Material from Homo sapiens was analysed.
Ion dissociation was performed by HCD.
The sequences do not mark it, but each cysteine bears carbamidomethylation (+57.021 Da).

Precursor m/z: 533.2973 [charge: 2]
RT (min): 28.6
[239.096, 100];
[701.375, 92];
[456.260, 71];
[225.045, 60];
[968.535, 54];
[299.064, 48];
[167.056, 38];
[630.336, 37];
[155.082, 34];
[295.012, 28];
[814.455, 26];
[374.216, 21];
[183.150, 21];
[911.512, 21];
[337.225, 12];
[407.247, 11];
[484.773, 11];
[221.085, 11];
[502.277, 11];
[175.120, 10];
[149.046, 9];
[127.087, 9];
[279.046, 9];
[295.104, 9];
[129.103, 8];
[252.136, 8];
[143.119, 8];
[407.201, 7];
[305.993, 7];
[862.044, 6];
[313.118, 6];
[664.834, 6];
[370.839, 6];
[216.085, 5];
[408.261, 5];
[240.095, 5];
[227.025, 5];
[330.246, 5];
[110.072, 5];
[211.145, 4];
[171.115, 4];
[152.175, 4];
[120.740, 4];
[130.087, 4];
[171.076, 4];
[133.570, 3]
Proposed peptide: PGPLAQQAQR, 99%
Formula: C45H76N16O14; Intensity explained: 49%; From protein: ELAV-like protein 2 (ELAVL2, Q12926); Residues: 227-236; Taxon: Homo sapiens; Observed mass: 1064.580 Da; Residues whose order the peaks leave open: A8-Q9
Fragment assignments: 175.120 [y1 +R], 374.216 [y3 +AQ], 502.277 [y4 +Q], 630.336 [y5 +Q], 701.375 [y6 +A], 814.455 [y7 +L], 911.512 [y8 +P], 456.260 [y8++], 968.535 [y9 +G], 484.773 [y9++], 155.082 [b2 +PG], 252.136 [b3 +P], 127.087 [a2], 183.150 [internal PL-CO], 211.145 [internal PL]